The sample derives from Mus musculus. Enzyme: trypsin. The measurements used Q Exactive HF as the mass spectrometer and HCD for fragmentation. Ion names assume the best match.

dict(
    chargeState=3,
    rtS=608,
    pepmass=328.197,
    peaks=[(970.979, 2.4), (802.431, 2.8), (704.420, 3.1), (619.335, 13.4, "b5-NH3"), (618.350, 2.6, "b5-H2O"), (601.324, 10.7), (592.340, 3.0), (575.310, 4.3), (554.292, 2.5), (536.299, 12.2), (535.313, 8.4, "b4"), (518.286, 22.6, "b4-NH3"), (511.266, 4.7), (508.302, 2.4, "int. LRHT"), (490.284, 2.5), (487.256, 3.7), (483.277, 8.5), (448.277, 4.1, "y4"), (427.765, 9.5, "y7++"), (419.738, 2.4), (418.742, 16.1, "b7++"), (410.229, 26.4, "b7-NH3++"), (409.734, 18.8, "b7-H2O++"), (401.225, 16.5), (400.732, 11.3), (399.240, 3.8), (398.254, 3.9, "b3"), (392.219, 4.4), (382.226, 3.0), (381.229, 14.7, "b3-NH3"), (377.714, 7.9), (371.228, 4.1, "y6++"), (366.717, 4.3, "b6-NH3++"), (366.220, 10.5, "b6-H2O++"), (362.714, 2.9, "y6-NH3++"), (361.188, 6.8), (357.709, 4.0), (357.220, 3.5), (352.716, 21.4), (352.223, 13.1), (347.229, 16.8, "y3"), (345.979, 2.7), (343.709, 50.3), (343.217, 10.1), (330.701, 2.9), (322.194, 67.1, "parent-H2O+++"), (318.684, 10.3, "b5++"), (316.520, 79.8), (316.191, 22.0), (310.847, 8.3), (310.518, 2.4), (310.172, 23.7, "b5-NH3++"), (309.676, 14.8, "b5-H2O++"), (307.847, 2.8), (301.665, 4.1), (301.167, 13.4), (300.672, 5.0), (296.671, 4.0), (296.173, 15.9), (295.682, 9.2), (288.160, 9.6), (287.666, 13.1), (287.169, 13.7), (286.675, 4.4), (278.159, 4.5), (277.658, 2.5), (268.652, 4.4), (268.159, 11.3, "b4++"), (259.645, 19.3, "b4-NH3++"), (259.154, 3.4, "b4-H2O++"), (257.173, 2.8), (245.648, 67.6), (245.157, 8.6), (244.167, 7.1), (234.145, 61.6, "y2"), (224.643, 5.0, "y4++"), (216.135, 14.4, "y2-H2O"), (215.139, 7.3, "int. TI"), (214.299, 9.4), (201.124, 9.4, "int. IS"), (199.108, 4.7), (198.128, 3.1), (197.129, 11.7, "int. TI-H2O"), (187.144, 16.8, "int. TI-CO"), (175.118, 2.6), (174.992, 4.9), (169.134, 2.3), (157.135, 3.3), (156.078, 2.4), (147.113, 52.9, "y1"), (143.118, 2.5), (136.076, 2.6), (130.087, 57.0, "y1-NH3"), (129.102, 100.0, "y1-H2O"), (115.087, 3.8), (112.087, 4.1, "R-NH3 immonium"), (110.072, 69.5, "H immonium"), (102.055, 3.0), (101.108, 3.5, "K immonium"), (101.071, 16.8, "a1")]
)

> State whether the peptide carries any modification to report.
No modifications to list.

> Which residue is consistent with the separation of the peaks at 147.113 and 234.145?
Delta = 87.032; match: serine (S) (residue mass 87.032).

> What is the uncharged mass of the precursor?
Applying (m/z − 1.00728) × 3 yields 981.569 Da.

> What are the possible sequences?
QLRHTISK
Confidence: fairly confident
Close rivals: none

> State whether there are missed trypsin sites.
1 missed, following R3.

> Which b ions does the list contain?
b3, b4, b5 and b7.

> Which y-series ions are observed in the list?
y1, y2, y3, y4, y6 and y7.